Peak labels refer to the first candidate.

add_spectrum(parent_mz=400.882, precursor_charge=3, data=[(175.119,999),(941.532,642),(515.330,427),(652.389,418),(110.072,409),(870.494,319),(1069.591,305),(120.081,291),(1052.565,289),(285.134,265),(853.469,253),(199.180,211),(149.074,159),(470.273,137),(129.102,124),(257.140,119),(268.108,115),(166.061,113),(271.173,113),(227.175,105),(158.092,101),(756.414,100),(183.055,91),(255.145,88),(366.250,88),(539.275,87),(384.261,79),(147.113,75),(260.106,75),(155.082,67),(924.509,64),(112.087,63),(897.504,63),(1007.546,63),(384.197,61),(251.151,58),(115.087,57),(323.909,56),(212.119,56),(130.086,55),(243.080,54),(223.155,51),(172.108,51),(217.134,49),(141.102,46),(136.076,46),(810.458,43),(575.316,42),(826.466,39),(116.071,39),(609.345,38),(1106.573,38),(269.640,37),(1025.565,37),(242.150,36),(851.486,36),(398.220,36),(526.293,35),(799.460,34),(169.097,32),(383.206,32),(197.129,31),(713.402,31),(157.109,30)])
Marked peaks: {"175.12": "y1 +R", "470.27": "y4 +PTP", "870.49": "y7 +PFR", "941.53": "y8 +A", "1069.59": "y9 +Q", "260.11": "b2 +MQ", "157.11": "y1-H2O", "158.09": "y1-NH3", "255.15": "y2-NH3", "609.35": "y5-NH3", "756.41": "y6-NH3", "853.47": "y7-NH3", "924.51": "y8-NH3", "1052.57": "y9-NH3", "526.29": "y9-H2O^2+", "243.08": "b2-NH3", "141.10": "AP-CO internal", "169.10": "AP internal", "112.09": "Imm-R-NH3", "120.08": "Imm-F"}
Top hit: MQAPFRPTPR (confidence 0.99)
Formula: C53H85N17O13S | Calculated monoisotopic mass: 1199.6233 Da | Bond coverage: 5 of 9 | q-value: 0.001 | Protein match: Polyadenylate-binding protein (LOC118279494, A0A2H1W6T4) | Termini: one end was not made by the enzyme | Order taken from the database: P4-R6, P7-P9

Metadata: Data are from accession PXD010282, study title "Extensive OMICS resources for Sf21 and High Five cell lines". The study covers Spodoptera frugiperda and Trichoplusia ni. Proteolysis was carried out with trypsin. Peaks come from MaxQuant's processed lists, in which most multiply charged fragments are given as 1+.